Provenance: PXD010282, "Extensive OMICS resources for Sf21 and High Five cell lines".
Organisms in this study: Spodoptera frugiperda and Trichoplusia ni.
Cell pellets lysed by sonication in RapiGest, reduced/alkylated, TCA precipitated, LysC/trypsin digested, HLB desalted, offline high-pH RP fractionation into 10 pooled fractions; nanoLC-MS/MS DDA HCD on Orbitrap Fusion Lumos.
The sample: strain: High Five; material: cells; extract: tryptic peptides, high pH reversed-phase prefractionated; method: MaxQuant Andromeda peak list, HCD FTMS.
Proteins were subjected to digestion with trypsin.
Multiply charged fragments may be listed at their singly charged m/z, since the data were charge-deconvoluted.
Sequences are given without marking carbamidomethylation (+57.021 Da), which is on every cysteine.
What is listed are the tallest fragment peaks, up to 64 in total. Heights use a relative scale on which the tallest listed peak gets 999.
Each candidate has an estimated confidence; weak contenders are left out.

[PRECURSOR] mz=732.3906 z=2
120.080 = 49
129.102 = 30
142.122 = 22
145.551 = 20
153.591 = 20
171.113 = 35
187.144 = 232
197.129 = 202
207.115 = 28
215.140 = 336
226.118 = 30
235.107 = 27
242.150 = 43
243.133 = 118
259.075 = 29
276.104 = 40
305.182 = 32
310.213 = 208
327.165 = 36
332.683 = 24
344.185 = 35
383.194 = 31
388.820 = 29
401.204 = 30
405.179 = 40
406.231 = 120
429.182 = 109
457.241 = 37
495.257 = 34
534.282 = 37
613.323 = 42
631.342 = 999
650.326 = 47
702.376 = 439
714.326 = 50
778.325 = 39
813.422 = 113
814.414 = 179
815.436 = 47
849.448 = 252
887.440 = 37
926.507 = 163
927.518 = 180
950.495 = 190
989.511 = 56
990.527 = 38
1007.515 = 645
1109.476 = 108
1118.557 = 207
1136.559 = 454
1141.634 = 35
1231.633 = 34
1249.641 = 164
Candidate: ITLEGTFAPQTGTK (0.99)
Calculated monoisotopic mass: 1462.7668 Da
Precursor mass error: -0.1 ppm
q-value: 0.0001
Protein match: Voltage-dependent anion-selective channel-like isoform X1 (LOC113507651, A0A7E5WZN8)
Residues whose order the peaks leave open: I1-T2, P9-Q10, G12-K14
Fragment assignments: imm F at 120.080; y1-18 at 129.102; a2 at 187.144; b2-18 at 197.129; b2 at 215.140; internal PQ at 226.118; internal LE at 243.133; y3 at 305.182; b3-18 at 310.213; internal PQT at 327.165; internal TLEG at 401.204; y4 at 406.231; y10-18^2 at 495.257; y6 at 631.342; y7 at 702.376; b8-18 at 815.436; y8 at 849.448; y9 at 950.495; y10-18 at 989.511; y10 at 1007.515; y11-18 at 1118.557; y11 at 1136.559; y12-18 at 1231.633; y12 at 1249.641